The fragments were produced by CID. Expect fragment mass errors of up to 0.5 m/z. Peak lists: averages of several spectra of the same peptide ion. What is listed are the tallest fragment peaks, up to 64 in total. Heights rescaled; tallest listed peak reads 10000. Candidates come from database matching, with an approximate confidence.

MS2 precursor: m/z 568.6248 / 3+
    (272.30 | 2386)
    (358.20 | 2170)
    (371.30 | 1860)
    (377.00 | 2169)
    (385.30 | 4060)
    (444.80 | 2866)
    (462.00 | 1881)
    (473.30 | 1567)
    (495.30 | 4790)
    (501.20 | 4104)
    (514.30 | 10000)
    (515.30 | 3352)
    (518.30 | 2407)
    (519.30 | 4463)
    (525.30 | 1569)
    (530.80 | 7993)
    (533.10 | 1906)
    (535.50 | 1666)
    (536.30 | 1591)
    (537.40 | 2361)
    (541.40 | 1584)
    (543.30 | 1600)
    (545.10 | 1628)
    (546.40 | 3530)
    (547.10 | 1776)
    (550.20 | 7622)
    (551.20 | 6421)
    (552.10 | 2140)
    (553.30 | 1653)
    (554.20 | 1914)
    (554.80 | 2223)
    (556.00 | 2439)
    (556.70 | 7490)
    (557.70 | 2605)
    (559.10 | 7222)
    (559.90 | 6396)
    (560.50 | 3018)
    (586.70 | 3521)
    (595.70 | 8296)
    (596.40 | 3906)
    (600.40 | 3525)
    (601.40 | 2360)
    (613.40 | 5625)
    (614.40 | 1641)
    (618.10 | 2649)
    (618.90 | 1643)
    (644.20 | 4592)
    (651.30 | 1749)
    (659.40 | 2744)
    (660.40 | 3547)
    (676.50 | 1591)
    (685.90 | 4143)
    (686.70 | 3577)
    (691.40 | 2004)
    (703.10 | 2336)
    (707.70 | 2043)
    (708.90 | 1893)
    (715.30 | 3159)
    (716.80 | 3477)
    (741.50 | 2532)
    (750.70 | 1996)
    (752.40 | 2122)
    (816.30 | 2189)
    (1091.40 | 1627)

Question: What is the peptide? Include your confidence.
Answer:
* ADTVQEATFQVELPR - 0.99

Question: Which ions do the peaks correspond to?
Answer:
- 514.30: y4
- 595.70: b11(2+) or y10(2+)
- 530.80: y9(2+)
- 613.40: y5
- 495.30: y8(2+)
- 644.20: b6
- 385.30: y3
- 660.40: b12(2+)
- 546.40: b10(2+)
- 716.80: b13(2+)
- 715.30: b7
- 444.80: y7(2+)
- 659.40: y11(2+)
- 741.50: y6
- 272.30: y2
- 537.40: b10-H2O(2+)
- 816.30: b8
- 358.20: b7(2+)
- 371.30: y6(2+)
- 614.40: y5 13C
- 1091.40: b10
- 473.30: b9-H2O(2+)

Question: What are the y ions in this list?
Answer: y2, y3, y4, y5, y6, y7, y8, y9 and y11.